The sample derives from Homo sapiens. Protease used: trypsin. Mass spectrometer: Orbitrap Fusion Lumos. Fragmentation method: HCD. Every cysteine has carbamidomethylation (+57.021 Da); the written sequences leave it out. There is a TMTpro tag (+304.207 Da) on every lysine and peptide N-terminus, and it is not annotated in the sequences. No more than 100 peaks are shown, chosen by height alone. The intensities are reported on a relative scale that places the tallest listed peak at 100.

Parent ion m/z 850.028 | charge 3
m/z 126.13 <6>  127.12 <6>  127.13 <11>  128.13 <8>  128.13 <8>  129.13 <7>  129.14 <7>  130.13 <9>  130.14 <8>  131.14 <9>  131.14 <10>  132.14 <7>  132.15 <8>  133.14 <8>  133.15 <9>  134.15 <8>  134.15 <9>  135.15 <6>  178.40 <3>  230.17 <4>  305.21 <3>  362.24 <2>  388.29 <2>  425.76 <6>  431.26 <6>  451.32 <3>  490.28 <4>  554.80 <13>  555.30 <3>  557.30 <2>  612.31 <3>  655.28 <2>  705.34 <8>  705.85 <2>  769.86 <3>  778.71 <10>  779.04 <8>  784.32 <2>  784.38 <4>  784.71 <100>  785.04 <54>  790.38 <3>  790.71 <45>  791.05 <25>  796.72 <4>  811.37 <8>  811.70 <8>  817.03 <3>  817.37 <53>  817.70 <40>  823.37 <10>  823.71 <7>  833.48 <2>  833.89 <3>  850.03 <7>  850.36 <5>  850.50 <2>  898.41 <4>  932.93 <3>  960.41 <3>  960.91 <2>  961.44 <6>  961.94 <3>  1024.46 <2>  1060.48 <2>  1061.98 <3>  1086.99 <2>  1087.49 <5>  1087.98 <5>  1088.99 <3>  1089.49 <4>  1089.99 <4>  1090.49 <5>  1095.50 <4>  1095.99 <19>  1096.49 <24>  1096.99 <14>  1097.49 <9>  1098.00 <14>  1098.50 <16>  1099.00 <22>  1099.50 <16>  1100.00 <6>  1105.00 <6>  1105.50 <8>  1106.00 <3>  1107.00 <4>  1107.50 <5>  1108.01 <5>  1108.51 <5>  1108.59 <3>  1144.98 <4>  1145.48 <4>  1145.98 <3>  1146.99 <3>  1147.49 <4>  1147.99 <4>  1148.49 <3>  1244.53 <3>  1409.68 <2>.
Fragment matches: 451.32 is y1; 425.76 is y5(2+); 490.28 is y6(2+); 1108.59 is y7; 554.80 is y7(2+); 612.31 is y8(2+); 1409.68 is y10; 705.34 is y10(2+); 769.86 is y11(2+); 833.89 is y12(2+); 898.41 is y13(2+); 362.24 is b1; 833.48 is y5-NH3; 932.93 is y14-H3PO4(2+); 961.44 is y15-H3PO4(2+); 431.26 is b2-H3PO4; 655.28 is b4-H3PO4; 784.32 is b5-H3PO4; 817.37 is precursor-H3PO4(3+); 850.03 is precursor(3+); 305.21 is tag ion; 126.13 is reporter ion; 127.12 is reporter ion; 127.13 is reporter ion; 128.13 is reporter ion; 128.13 is reporter ion; 129.13 is reporter ion; 129.14 is reporter ion; 130.13 is reporter ion; 130.14 is reporter ion; 131.14 is reporter ion; 131.14 is reporter ion; 132.14 is reporter ion; 132.15 is reporter ion; 133.14 is reporter ion; 133.15 is reporter ion; 134.15 is reporter ion; 134.15 is reporter ion; 135.15 is reporter ion; 555.30 is y7(2+)+i; 705.85 is y10(2+)+i; 817.70 is precursor-H3PO4(3+)+i; 850.36 is precursor(3+)+i; 961.94 is y15-H3PO4(2+)+i
Proposed sequence: GS(ph)GS(ph)EQEGEDEEGGERK (secure)
Modified residues: phosphorylation on S2 and phosphorylation on S4
Calculated monoisotopic mass: 2547.0660 Da
Intensity explained: 38%
Cleavages seen: 10 of 16
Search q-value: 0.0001
From protein: RNA polymerase-associated protein CTR9 homolog (CTR9, Q6PD62)
Location: 940-956
Species: Homo sapiens
Observed mass: 2547.062 Da
Order taken from the database: S2-S4, G8-E9, G13-R16